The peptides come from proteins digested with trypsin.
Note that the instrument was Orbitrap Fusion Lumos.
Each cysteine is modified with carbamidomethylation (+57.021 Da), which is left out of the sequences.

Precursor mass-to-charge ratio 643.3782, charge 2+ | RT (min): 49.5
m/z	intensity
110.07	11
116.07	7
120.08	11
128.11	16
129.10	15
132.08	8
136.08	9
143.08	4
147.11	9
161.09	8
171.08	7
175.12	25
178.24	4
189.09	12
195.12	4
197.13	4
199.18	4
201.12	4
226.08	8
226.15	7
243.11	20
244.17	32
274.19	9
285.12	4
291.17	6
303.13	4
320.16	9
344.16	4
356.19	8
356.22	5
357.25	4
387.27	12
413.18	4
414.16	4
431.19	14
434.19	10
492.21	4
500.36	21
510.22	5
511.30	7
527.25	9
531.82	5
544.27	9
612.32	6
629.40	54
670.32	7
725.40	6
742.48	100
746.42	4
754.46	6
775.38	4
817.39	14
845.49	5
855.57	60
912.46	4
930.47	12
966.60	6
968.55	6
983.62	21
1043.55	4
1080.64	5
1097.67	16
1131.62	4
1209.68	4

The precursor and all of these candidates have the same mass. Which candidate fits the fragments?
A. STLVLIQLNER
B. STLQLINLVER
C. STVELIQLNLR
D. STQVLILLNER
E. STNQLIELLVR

The answer is E, STNQLIELLVR. Compare the matched b and y ions: 3 for A, 3 for B, 3 for C, 3 for D and 13 for E.

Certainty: confident, 99%
Interpreted peaks: y1 175.12, y2 274.19, y3 387.27, y4 500.36, y5 629.40, y6 742.48, y7 855.57, y8 983.62, y9 1097.67, b2 189.09, b3 303.13, b4 431.19, b5 544.27, y8-NH3 966.60, y9-NH3 1080.64, b2-H2O 171.08, b3-H2O 285.12, b4-H2O 413.18, b4-NH3 414.16, b5-NH3 527.25, a2 161.09, NQ internal 243.11, TNQ internal 344.16, NQL internal 356.19, LIE internal 356.22